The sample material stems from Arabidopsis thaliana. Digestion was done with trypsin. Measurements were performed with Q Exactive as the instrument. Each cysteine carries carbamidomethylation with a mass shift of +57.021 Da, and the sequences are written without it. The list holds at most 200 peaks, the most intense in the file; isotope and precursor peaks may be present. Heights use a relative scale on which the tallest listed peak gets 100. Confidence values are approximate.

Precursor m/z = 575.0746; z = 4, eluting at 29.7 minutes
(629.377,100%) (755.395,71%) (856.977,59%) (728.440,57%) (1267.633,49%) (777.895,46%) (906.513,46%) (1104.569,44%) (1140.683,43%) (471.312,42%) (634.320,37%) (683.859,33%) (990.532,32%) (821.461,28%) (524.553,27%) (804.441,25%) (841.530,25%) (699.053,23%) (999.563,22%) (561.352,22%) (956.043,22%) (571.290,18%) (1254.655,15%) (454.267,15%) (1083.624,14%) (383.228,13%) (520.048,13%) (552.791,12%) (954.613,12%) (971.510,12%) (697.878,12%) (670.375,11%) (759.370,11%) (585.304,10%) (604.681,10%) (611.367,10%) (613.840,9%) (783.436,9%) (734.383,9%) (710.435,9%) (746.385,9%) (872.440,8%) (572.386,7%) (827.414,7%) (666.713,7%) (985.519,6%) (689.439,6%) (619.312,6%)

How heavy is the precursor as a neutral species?
With 1.00728 as the proton mass, (m/z − 1.00728) × 4 = 2296.269 Da.

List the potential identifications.
TTPSVVAMNQKGELLVGTPAKR
Match probability: 99%

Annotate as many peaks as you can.
y4 = 471.312; y6 = 629.377; y7 = 728.440; y8 = 841.530; y9 = 954.613; y11 = 1140.683; y15++ = 821.461; y16++ = 856.977; y17++ = 906.513; y17+++ = 604.681; y18++ = 956.043; y19++ = 999.563; y19+++ = 666.713; y20+++ = 699.053; y20++++ = 524.553; y6-H2O = 611.367; y7-H2O = 710.435; internal PSVV = 383.228; internal PSVVA = 454.267
Probable second peptide in the scan: AVSTVYNGEDKPGFLK [z=3] - y6 = 689.439; y9 = 990.532; y10 = 1104.569; y11 = 1267.633